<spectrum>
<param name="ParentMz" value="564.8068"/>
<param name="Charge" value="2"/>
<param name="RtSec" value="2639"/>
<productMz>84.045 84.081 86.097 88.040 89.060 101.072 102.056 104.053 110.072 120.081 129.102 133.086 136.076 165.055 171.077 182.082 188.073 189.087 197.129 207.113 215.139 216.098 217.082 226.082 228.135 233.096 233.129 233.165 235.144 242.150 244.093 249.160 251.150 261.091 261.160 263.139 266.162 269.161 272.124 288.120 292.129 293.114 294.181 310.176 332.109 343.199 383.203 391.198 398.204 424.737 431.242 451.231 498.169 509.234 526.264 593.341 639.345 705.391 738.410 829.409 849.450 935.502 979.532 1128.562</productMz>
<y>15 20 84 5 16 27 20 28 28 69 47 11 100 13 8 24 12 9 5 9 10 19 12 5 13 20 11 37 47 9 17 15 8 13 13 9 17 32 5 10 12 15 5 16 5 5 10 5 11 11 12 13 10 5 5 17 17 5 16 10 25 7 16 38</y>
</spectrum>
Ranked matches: {"VYQVLQEHL": "secure"}
PTMs: none; Molecular formula: C52H81N13O15; Theoretical neutral mass: 1127.5975 Da; Organism: Homo sapiens
Peak labels: immonium Y (136.076) | immonium L/I (86.097) | a2 (235.144) | y2 (269.161) | immonium H (110.072) | immonium Q (101.072) | y7-NH3 (849.450) | immonium E (102.056) | y5 (639.345) | y6 (738.410) | immonium E-H2O (84.045) | y3 (398.204) | y7-H2O++ (424.737) | b2 (263.139) | y2-H2O (251.150) | b3 (391.198) | y4 (526.264) | y4-NH3 (509.234)

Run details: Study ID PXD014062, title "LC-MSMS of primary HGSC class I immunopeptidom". The sample originates from Homo sapiens. Recorded for this sample: material: ovarian tumor tissue; clinical group: high-grade serous ovarian carcinoma; extract: MHC class I immunoprecipitated peptides (W6/32). The experiment did not involve protease digestion of the sample. Data acquired on Q Exactive HF.